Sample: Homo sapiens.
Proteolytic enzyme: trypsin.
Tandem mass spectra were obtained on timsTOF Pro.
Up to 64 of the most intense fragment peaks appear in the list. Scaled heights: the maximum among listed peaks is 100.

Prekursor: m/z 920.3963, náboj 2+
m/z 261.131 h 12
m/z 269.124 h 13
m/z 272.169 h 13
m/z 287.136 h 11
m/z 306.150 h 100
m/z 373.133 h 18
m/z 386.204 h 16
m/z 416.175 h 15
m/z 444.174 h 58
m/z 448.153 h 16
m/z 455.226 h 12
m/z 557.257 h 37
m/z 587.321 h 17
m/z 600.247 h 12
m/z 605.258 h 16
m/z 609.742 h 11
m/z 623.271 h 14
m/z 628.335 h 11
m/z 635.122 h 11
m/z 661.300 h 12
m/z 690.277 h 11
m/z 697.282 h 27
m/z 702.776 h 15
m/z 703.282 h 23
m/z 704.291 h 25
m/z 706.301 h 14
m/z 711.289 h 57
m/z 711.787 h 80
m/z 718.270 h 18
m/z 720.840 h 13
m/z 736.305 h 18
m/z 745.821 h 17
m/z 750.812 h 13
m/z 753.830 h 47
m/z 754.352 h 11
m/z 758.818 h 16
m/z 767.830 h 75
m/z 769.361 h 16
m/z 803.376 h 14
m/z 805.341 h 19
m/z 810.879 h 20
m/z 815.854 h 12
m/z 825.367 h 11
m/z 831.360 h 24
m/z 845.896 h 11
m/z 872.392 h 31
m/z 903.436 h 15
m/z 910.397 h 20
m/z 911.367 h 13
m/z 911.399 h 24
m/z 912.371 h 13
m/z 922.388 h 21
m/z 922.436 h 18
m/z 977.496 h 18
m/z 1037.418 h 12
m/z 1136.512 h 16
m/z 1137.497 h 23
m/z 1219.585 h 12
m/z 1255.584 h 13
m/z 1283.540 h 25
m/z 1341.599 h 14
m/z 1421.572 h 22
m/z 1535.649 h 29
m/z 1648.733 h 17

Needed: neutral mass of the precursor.
Computed: 1838.778 Da. Method: (m/z − 1.00728) × 2.

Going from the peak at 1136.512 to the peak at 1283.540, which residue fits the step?
The observed gap, 147.028, agrees with the residue mass of methionine (M) with oxidation, 147.035.

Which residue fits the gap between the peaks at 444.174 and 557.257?
The observed gap, 113.083, agrees with the residue mass of leucine or isoleucine (L/I), 113.084.

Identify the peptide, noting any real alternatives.
- ADQELM[+15.9949]TYSHDNIIC[+71.0371] (0.99)

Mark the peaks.
287.14 (a3), 306.15 (y2), 444.17 (b4), 557.26 (b5), 702.78 (b12-NH3++), 703.28 (b12-NH3++ M+1), 704.29 (b6), 711.29 (b12++), 711.79 (b12++ M+1), 758.82 (b13-H2O++), 767.83 (b13++), 805.34 (b7), 815.85 (b14-NH3++), 872.39 (y7), 911.40 (parent-H2O++), 1037.42 (b9-H2O), 1136.51 (y9), 1283.54 (y10), 1421.57 (b12)

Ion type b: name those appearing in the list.
b4, b5, b6, b7, b12 and b13.

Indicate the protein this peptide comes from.
Guanine nucleotide-binding protein G(I)/G(S)/G(T) subunit beta-1 (GNB1, P62873), residues 257 to 271.

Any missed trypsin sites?
Missed cleavages: none.

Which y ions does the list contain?
y2, y7, y9 and y10.